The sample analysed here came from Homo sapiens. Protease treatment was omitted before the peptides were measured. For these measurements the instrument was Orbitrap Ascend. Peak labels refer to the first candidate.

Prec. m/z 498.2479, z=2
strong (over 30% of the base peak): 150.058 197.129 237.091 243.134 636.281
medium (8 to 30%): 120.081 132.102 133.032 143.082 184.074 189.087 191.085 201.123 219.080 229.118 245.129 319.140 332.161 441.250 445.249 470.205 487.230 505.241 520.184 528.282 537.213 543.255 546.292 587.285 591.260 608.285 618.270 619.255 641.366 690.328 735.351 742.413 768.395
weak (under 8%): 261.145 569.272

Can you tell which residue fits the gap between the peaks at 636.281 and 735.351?
The residue matching the gap of 99.070 is valine (V), residue mass 99.068.

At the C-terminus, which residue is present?
L/I, leucine or isoleucine.

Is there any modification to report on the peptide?
No reportable modification.

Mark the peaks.
132.102 y1; 261.145 y2; 219.080 b2; 537.213 b5; 636.281 b6; 735.351 b7; 243.134 y2-H2O; 520.184 b5-NH3; 618.270 b6-H2O; 619.255 b6-NH3; 191.085 a2; 608.285 a6; 201.123 int VE-CO; 229.118 int VE; 319.140 int FGN; 120.081 imm(F)

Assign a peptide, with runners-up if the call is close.
MSFGNVVEL
Confidence: firm

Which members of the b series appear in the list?
b2, b5, b6 and b7.